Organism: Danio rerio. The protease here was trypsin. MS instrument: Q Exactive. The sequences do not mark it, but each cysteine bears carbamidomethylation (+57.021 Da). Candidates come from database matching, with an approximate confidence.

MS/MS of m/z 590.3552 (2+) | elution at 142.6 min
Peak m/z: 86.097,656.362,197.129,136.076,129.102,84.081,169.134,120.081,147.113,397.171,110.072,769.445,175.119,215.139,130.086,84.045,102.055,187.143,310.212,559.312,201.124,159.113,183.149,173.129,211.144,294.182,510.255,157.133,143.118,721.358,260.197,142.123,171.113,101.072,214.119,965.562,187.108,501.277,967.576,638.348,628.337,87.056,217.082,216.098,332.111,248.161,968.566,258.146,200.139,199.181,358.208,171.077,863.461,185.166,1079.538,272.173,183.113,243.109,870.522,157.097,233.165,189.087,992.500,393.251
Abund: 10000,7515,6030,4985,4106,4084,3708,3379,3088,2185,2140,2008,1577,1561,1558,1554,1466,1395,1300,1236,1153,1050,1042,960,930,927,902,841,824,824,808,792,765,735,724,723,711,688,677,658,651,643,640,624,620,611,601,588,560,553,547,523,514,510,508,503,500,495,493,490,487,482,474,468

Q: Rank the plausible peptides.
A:
  ITPVLPPSDIK - secure

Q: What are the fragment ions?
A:
* 147.113 = y1
* 260.197 = y2
* 559.312 = y5
* 656.362 = y6
* 769.445 = y7
* 965.562 = y9
* 215.139 = b2
* 129.102 = y1-H2O
* 130.086 = y1-NH3
* 638.348 = y6-H2O
* 197.129 = b2-H2O
* 294.182 = b3-H2O
* 393.251 = b4-H2O
* 187.143 = a2
* 183.149 = LP-CO internal
* 211.144 = LP internal
* 310.212 = PVL internal
* 397.171 = PPSD internal
* 510.255 = PPSDI internal
* 84.081 = imm(K-NH3)
* 86.097 = imm(L/I)